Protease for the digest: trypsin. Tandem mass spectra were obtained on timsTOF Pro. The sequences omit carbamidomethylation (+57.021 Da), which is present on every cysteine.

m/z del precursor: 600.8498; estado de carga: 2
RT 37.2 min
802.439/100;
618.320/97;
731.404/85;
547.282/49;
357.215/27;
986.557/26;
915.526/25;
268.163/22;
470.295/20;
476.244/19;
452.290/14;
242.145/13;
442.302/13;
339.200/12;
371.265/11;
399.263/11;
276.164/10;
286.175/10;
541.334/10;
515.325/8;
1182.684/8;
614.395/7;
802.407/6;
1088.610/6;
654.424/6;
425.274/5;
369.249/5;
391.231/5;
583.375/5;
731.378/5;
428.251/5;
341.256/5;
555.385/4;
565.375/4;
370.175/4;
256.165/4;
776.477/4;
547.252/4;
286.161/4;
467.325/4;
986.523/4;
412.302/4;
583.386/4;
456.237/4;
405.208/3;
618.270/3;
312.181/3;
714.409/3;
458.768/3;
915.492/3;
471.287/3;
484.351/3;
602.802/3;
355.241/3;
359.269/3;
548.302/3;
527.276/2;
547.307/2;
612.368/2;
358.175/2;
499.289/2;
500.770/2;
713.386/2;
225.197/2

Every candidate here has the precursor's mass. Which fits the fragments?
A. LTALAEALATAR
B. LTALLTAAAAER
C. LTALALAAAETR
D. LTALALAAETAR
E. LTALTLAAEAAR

The answer is C, LTALALAAAETR.

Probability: 99%
Peak annotations: internal ALA 256.165, b3-H2O 268.163, y2 276.164, b3 286.175, internal TALA 357.215, internal ALAL 369.249, a4 371.265, b4 399.263, y3 405.208, a5 442.302, b5-H2O 452.290, b5 470.295, y4 476.244, y5 547.282, a6 555.385, b6-H2O 565.375, b6 583.386, y6 618.320, b7 654.424, y7-H2O 713.386, y7 731.404, y8 802.439, y9 915.526, y10 986.557